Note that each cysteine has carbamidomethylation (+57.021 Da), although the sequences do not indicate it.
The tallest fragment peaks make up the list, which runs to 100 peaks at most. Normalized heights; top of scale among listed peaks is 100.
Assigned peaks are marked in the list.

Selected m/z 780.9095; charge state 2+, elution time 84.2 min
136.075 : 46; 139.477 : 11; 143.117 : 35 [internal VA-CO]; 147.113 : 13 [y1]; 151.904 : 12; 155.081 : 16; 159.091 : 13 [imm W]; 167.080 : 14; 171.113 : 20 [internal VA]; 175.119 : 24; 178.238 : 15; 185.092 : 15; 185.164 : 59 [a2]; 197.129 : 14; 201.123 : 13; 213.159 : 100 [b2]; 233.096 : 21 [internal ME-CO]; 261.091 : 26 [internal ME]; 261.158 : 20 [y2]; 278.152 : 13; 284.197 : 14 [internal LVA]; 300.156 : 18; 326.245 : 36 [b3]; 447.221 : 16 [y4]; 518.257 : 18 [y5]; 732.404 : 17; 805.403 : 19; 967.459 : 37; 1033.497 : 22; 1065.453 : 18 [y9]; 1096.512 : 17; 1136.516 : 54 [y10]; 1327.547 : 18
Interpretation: IVLVAMETWAADNK
Assignment confidence: 99%
Close rivals: nothing close
Precursor error: +1.7 ppm
Matched intensity: 58%
Backbone bonds with an ion: 8 of 13
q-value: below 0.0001
Protein: Disintegrin and metalloproteinase domain-containing protein 22 (Adam22, Q9R1V6)
Protein positions: 283-296
Observed mass: 1559.804 Da
Stretches of unproven order: I1-V2, M6-W9, A11-D12

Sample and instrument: organism=Mus musculus. Conditions of this sample: strain: C57; material: sensorimotor cortex homogenate; treatment: alpha-synuclein preformed fibrils; time: 3 months post-injection; extract: phosphopeptide enrichment (PolyMAC). The digest was prepared with trypsin. MS instrument: Orbitrap Fusion Lumos | fragmentation: HCD.